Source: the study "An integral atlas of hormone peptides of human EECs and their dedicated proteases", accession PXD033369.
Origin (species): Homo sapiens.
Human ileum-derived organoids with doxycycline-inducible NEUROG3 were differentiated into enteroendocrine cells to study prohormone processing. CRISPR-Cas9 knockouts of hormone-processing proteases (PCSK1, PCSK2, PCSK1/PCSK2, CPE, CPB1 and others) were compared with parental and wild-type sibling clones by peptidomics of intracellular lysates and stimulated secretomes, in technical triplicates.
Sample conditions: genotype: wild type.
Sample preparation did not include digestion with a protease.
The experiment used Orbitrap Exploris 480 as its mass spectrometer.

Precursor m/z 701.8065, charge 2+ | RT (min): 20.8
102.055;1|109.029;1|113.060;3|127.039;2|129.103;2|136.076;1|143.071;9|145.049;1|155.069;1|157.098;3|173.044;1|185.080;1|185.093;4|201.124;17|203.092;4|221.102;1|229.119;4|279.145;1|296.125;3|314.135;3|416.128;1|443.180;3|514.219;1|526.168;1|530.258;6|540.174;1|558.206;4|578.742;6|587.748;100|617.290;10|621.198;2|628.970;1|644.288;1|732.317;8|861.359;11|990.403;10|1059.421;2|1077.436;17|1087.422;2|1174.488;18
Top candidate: DLPSEEDSPREE - 99%
Formula: C56H87N15O27; Calculated mass: 1401.5896 Da; Error: +6.3 ppm; Intensity explained: 85%; Bond coverage: 8 of 11; Protein match: Carbonic anhydrase 9 (CA9, Q16790); Location: 64-75; Species: Homo sapiens; Measured neutral mass: 1401.598 Da
Interpreted peaks: 102.055 immonium E, 157.098 PS-CO internal, 185.093 PS internal, 201.124 a2, 229.119 b2, 296.125 PSE-H2O internal, 314.135 PSE internal, 443.180 PSEE internal, 530.258 y4, 558.206 PSEED internal, 578.742 y10-H2O++, 587.748 y10++, 617.290 y5, 644.288 y11++, 732.317 y6, 861.359 y7, 990.403 y8, 1059.421 y9-H2O, 1077.436 y9, 1174.488 y10